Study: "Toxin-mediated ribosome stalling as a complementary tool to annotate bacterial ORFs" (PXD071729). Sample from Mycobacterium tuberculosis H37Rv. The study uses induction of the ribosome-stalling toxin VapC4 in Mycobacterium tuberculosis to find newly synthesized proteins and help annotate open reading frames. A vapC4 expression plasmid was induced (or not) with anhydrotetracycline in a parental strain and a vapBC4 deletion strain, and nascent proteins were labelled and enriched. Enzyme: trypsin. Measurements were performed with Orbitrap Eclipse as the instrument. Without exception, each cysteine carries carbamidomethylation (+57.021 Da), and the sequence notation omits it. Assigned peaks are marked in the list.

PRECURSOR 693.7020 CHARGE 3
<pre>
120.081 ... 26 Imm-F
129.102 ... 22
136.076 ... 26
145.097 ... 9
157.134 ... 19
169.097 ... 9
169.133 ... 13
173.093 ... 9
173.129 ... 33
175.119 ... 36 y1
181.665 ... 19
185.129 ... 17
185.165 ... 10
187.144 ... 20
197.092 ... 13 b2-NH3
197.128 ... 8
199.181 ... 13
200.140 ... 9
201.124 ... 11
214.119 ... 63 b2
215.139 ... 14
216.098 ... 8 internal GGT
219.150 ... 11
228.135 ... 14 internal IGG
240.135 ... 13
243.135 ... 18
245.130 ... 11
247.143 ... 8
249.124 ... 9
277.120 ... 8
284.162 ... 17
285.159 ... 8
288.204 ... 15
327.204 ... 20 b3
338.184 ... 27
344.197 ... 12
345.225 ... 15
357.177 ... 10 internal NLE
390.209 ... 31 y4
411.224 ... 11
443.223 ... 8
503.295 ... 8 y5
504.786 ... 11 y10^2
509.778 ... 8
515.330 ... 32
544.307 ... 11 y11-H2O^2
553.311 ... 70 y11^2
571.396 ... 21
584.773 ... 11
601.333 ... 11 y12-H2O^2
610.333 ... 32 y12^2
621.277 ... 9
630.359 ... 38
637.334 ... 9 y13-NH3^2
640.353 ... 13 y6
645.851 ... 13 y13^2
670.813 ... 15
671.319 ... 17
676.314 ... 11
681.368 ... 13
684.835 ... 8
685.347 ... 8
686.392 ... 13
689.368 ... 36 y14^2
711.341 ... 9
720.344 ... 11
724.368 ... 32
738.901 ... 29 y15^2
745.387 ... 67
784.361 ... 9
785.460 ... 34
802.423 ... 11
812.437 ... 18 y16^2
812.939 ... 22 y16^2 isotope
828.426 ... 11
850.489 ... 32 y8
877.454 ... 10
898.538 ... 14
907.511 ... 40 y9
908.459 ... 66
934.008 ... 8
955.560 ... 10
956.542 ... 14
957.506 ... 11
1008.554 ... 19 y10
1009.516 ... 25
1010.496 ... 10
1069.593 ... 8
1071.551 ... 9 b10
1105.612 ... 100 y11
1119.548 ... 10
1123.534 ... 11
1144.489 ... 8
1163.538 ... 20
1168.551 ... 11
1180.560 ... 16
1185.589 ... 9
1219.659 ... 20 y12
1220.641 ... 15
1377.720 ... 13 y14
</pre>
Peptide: VNLEFVSANPTGPIHIGGTR (high)
Molecular formula: C92H147N27O28; Bond coverage: 15 of 19; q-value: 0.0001; Protein match: Arginine--tRNA ligase (argS, P9WFW5); Location: 123-142; Taxon: Mycobacterium tuberculosis; Observed mass: 2078.084 Da; Order not fixed by the main ion series: V1-N2, P13-I14, G17-T19
Looks chimeric with: LAEKPFVLGNTYDDGLGIR (3+), giving 185.129 -> b2 | 288.204 -> y2 | 345.225 -> y3 | 515.330 -> y5 | 630.359 -> y6 | 686.392 -> b6 | 745.387 -> y7 | 785.460 -> b7 | 898.538 -> b8 | 955.560 -> b9 | 1123.534 -> y10 | 1180.560 -> y11